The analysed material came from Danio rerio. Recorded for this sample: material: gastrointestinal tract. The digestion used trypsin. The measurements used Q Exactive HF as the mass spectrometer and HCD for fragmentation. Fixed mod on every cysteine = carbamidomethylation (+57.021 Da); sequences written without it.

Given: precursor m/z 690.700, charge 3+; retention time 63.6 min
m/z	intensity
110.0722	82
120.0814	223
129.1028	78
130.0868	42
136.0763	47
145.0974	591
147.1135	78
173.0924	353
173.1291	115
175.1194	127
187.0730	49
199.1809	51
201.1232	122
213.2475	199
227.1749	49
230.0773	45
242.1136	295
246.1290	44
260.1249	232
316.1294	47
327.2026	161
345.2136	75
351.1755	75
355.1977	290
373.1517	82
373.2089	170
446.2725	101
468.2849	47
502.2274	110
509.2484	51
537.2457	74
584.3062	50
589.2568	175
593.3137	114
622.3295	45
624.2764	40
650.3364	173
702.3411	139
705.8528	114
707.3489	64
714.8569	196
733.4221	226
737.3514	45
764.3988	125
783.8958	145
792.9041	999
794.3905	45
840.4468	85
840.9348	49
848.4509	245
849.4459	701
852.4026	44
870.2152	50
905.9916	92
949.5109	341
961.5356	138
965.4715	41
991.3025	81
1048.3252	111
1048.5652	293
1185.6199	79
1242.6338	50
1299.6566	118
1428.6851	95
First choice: TASLIGVEGGHSIDSSLGTLR
Match probability: 99%
Elemental formula: C87H148N26O32 | Matched intensity: 75% | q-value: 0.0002 | Species: Danio rerio | Observed mass: 2069.078 Da
Labelled peaks: 110.0722 -> immonium H, 145.0974 -> a2, 173.0924 -> b2, 173.1291 -> internal-SL-CO, 175.1194 -> y1, 187.0730 -> internal-EG, 199.1809 -> internal-LI-CO, 201.1232 -> internal-SL, 227.1749 -> internal-LI, 242.1136 -> b3-H2O, 260.1249 -> b3, 345.2136 -> a4, 355.1977 -> b4-H2O, 373.2089 -> b4, 446.2725 -> y4, 468.2849 -> b5-H2O, 584.3062 -> y11-H2O++, 593.3137 -> y11++, 650.3364 -> y13++, 705.8528 -> y14-H2O++, 714.8569 -> y14++, 733.4221 -> y7, 764.3988 -> y15++, 783.8958 -> y16-H2O++, 792.9041 -> y16++, 840.4468 -> y17-H2O++, 840.9348 -> y17-NH3++, 848.4509 -> y8, 849.4459 -> y17++, 905.9916 -> y18++, 949.5109 -> y19++, 961.5356 -> y9, 1048.5652 -> y10, 1185.6199 -> y11, 1242.6338 -> y12, 1299.6566 -> y13